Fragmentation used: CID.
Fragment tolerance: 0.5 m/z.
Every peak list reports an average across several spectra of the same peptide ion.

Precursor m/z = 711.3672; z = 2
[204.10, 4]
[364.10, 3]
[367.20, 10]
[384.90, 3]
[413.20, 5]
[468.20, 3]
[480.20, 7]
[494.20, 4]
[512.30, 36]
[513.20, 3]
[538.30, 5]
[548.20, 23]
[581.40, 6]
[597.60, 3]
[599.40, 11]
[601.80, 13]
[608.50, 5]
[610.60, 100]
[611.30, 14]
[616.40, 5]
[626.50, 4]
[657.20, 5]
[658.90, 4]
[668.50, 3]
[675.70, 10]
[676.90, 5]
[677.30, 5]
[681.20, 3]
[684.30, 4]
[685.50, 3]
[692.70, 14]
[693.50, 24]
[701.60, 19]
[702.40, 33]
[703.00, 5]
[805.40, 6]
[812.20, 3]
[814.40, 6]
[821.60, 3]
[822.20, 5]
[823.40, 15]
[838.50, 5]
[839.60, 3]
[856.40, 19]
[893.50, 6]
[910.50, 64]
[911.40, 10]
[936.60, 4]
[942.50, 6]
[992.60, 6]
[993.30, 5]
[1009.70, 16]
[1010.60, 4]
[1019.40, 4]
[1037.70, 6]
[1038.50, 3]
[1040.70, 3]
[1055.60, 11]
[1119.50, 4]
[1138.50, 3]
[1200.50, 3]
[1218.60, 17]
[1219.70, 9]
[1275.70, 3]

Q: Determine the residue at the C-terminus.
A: That is lysine (K).

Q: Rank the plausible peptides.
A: SDPLVSNTQLYGK
ID confidence: very strong, 99%

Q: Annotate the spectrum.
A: 204.10 -> y2+, 367.20 -> y3+, 480.20 -> y4+, 608.50 -> y5+, 823.40 -> y7+, 910.50 -> y8+, 1009.70 -> y9+, 1219.70 -> y11+, 610.60 -> y11++, 413.20 -> b4+, 512.30 -> b5+, 599.40 -> b6+, 814.40 -> b8+, 942.50 -> b9+, 1055.60 -> b10+, 1218.60 -> b11+, 1275.70 -> b12+, 805.40 -> y7-H2O+, 893.50 -> y8-NH3+, 992.60 -> y9-NH3+, 494.20 -> b5-H2O+, 581.40 -> b6-H2O+, 1037.70 -> b10-H2O+, 702.40 -> precursor-H2O++, 513.20 -> b5+ isotope, 911.40 -> y8+ isotope, 1010.60 -> y9+ isotope

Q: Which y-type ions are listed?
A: y2, y3, y4, y5, y7, y8, y9 and y11.

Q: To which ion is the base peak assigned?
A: The m/z 610.60 peak is y11++, meaning the last 11 residues (PLVSNTQLYGK), charge 2+.